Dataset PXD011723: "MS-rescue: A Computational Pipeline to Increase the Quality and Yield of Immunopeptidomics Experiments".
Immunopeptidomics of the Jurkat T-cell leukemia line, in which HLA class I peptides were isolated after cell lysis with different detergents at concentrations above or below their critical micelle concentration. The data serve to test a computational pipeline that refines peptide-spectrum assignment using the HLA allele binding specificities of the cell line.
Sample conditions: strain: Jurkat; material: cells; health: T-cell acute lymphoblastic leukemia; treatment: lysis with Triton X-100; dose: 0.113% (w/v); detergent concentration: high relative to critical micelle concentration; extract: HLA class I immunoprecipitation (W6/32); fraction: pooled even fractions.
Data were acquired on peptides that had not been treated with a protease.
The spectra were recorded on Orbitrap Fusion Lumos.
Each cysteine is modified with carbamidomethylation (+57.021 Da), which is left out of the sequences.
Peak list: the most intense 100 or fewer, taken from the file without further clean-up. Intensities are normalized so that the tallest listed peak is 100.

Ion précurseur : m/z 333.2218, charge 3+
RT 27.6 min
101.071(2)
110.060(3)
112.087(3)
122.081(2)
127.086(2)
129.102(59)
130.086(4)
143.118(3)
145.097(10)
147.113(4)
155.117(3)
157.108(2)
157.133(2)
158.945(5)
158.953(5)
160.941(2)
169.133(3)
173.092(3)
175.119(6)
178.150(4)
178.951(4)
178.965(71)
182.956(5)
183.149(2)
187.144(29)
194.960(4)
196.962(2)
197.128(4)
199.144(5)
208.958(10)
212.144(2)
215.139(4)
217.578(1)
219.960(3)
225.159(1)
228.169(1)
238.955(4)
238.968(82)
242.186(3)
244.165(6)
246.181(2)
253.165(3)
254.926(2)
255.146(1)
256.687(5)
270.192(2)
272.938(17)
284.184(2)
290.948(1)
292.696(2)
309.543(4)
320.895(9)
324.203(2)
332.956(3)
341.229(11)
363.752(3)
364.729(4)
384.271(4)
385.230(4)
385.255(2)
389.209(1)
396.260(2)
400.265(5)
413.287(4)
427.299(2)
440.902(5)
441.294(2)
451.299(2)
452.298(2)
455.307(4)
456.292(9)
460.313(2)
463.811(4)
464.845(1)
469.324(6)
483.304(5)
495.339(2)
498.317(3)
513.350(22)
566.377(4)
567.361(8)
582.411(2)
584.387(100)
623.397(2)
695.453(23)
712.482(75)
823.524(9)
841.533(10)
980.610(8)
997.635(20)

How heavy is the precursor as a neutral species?
Neutral mass = 3 × (m/z − 1.00728) = 996.644 Da.

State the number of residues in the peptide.
The peptide has 9 residues.

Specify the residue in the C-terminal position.
K, that is, lysine.

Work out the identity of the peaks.
ion	m/z
y1+ +K	147.113
y2+ +P	244.165
y3+ +R	400.265
y4+ +L	513.350
y5+ +A	584.387
y5++	292.696
y6+ +K	712.482
y7++ +L	413.287
y8++ +T	463.811
y8+++	309.543
b2+ +AT	173.092
y1-H2O+	129.102
y1-NH3+	130.086
y4-H2O+	495.339
y5-NH3+	567.361
y5-NH3++	284.184
y6-NH3+	695.453
b4-H2O+	396.260
a2+	145.097
int ALR	341.229
int KALR	469.324
imm. R-NH3	112.087

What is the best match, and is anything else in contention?
#1 ATLKALRPK (99%)